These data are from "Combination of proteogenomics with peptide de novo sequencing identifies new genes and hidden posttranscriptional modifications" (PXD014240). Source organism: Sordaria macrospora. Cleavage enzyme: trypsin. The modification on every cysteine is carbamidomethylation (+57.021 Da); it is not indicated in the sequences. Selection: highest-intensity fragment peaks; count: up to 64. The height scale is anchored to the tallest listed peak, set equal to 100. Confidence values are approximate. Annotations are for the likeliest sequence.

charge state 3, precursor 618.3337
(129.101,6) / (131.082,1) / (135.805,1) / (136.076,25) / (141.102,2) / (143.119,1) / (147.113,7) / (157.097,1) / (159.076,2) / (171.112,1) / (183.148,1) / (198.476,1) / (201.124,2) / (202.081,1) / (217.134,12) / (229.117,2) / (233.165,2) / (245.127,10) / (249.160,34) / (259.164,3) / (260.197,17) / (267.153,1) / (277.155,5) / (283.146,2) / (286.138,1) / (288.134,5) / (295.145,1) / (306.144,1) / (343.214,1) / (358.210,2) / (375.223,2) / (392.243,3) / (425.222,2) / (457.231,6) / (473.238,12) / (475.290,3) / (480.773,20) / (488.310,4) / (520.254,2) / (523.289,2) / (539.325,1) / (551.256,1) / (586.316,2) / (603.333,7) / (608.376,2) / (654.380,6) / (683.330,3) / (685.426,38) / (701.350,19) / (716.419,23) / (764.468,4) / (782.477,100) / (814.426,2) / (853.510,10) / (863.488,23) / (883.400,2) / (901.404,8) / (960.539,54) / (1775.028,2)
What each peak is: 147.11 = y1, 260.20 = y2, 475.29 = y4, 685.43 = y6, 343.21 = y6++, 782.48 = y7, 853.51 = y8, 159.08 = b2, 306.14 = b3, 901.40 = b8, 129.10 = y1-H2O, 764.47 = y7-H2O, 288.13 = b3-H2O, 883.40 = b8-H2O, 131.08 = a2, 143.12 = VA-CO internal, 157.10 = GV internal, 171.11 = VA internal, 201.12 = LS internal, 229.12 = VE internal, 286.14 = GVE internal, 295.15 = FF internal, 523.29 = PPLSQ internal, 136.08 = imm. Y
Sequence: ASFFYGVEVAPPLSQLK, probability 0.99
Mods: none
Formula: C89H133N19O24
Theoretical neutral mass: 1851.9771 Da
Precursor mass error: +1.2 ppm
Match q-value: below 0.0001
Observed mass: 1851.979 Da
Residues the ladder does not order: A1-S2, F4-E8, P12-L13, S14-Q15